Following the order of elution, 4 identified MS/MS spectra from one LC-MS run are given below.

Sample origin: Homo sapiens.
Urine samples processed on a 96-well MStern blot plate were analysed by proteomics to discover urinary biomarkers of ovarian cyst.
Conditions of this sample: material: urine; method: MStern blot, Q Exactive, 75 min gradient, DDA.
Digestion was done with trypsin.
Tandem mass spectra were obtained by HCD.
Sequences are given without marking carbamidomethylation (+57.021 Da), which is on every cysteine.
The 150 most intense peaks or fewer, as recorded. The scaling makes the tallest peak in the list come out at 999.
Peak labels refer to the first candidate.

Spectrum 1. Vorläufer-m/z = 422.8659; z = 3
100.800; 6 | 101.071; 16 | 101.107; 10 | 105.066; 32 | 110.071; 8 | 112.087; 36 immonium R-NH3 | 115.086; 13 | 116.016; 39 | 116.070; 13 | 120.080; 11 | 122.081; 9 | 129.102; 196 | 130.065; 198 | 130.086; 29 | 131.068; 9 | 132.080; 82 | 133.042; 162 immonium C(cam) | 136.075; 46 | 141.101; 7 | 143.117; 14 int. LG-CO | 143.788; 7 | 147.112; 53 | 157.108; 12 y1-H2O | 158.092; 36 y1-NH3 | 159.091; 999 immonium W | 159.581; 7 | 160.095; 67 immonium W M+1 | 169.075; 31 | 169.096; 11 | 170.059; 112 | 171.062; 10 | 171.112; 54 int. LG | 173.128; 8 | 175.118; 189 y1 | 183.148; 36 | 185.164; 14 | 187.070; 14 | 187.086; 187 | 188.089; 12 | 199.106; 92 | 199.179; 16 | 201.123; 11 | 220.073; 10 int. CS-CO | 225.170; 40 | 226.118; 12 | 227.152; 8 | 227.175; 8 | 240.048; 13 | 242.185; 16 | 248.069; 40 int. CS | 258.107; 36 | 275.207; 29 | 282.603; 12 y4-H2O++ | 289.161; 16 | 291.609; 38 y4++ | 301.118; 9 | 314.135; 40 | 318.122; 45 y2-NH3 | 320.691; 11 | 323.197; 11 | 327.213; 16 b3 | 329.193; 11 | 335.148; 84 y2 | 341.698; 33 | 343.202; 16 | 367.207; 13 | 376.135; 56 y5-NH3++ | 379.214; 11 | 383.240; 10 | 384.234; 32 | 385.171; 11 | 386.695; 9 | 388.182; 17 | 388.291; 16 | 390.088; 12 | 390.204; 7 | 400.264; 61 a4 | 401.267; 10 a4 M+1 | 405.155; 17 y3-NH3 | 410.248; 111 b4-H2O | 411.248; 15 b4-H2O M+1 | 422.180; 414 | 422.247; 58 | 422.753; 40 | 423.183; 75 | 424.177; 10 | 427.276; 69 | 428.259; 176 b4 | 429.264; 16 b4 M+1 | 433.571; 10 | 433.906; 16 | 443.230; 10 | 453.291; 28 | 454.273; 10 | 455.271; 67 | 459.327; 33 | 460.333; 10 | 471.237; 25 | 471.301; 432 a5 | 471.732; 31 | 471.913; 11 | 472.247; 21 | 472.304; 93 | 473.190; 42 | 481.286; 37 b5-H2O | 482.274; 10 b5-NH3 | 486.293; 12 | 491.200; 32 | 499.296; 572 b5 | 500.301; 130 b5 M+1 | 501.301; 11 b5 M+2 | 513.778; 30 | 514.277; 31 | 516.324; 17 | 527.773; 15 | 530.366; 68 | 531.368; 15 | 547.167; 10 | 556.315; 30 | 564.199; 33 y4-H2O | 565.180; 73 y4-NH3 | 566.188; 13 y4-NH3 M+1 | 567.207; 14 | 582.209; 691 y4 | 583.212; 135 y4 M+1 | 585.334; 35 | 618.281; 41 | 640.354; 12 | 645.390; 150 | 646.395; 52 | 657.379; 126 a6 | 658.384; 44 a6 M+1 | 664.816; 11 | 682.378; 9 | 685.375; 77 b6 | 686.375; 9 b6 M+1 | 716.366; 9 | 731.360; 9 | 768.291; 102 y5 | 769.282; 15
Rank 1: RLGTAWCSCR
Reliability: very high, 99%
Chemical formula: C51H83N19O15S2
Monoisotopic mass: 1265.5757 Da
Backbone bonds with an ion: 6 of 9
Stretches of unproven order: R1-G3, C7-S8

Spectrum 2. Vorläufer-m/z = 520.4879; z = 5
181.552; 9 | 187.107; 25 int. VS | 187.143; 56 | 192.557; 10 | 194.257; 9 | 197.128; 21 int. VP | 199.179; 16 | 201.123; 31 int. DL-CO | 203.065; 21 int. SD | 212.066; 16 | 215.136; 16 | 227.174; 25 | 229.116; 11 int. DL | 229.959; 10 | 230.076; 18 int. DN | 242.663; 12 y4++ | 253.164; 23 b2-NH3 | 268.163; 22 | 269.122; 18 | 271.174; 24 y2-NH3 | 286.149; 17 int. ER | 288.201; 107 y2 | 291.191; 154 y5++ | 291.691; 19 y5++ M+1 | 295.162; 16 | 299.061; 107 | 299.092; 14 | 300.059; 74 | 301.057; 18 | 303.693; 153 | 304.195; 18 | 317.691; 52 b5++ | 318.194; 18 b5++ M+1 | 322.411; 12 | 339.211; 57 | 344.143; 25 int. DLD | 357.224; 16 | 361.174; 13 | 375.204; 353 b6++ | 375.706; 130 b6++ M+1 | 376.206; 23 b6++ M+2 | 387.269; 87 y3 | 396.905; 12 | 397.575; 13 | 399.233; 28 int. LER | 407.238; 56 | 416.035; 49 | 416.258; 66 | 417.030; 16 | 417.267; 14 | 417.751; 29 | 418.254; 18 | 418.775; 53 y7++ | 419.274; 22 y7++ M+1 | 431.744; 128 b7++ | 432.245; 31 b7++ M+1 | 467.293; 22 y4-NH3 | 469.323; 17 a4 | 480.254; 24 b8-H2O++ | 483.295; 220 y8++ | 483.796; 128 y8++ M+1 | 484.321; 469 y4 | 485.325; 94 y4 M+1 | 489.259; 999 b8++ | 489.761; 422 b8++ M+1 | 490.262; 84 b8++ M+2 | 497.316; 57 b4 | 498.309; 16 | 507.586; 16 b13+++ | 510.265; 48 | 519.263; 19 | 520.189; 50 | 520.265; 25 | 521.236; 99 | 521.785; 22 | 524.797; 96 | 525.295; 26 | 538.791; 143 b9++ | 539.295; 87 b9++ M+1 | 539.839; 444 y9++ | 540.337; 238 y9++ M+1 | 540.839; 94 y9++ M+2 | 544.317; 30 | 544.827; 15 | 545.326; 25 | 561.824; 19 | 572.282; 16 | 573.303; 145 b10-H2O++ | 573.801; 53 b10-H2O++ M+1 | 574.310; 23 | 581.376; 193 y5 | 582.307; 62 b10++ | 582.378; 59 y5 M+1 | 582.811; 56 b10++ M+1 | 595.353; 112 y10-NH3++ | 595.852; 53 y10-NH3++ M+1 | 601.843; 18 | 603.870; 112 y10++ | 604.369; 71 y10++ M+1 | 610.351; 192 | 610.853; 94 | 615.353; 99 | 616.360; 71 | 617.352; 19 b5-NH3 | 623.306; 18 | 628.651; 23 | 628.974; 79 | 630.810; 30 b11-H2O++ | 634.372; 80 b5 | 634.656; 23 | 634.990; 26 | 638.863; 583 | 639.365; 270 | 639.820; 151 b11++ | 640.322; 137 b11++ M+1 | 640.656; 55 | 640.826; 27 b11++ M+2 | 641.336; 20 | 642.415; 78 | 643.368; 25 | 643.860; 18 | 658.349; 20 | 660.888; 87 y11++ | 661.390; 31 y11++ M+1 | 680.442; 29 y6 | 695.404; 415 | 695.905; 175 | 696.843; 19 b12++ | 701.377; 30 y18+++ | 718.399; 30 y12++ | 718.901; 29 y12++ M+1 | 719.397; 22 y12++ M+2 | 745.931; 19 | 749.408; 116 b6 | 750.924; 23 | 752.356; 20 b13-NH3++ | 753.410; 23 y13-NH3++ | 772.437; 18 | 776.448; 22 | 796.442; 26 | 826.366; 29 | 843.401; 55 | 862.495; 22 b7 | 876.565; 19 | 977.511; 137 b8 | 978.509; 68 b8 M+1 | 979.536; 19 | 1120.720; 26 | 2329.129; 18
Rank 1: LRNLHDLDVSDNQLERVPPVIR
Reliability: very high, 99%
Chemical formula: C112H188N36O35
Monoisotopic mass: 2597.4038 Da
Backbone bonds with an ion: 17 of 21
Stretches of unproven order: L1-L4, I21-R22

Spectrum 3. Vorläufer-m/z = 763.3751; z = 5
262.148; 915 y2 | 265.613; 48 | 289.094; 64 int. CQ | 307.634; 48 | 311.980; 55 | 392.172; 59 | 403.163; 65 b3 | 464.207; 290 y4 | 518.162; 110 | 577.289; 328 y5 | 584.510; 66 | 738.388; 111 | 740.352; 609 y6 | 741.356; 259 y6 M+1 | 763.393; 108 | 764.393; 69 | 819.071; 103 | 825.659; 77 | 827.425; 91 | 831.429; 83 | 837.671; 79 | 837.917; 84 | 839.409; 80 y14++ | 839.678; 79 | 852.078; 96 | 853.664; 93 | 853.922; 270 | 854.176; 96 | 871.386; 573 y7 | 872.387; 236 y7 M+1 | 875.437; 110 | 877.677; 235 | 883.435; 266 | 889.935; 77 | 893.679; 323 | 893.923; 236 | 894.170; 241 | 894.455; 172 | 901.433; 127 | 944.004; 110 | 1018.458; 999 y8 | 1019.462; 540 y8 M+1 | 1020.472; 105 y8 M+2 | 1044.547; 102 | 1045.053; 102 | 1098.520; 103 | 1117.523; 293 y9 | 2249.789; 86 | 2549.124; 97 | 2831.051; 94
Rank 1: LECGANDM(+15.99)KVSLGKCQLKSLGFDKVFMYLSDSR
Reliability: high, 90%
Chemical formula: C164H266N44O52S4
Monoisotopic mass: 3811.8406 Da
Backbone bonds with an ion: 9 of 32
Stretches of unproven order: L1-C3, G4-S19, L20-K24, S30-D31, S32-R33

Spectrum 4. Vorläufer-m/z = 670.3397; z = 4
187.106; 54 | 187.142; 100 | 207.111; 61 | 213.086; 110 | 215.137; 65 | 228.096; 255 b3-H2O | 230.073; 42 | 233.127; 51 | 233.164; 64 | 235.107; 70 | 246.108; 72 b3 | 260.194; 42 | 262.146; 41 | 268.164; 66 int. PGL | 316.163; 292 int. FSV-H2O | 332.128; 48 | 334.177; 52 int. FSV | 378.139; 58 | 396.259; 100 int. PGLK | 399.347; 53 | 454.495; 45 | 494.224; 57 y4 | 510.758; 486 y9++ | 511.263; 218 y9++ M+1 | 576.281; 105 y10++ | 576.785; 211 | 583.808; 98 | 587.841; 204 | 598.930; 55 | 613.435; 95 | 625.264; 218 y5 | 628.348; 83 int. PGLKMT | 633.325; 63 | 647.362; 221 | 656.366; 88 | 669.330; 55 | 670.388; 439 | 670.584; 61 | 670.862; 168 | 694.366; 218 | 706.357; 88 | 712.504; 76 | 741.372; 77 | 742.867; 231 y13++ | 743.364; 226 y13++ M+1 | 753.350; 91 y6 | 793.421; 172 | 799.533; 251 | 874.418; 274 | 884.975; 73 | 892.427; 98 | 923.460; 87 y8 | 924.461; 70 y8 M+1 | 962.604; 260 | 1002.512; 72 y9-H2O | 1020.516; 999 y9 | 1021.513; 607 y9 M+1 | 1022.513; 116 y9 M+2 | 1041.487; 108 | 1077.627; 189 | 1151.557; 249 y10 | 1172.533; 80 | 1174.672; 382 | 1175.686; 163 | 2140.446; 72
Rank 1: SSAYKWKETLFSVMPGLKMTMDK
Reliability: high, 90%
Chemical formula: C121H192N28O34S3
Monoisotopic mass: 2677.3318 Da
Backbone bonds with an ion: 8 of 22
Stretches of unproven order: S1-A3, Y4-L10, F11-V13, G16-L17, T20-K23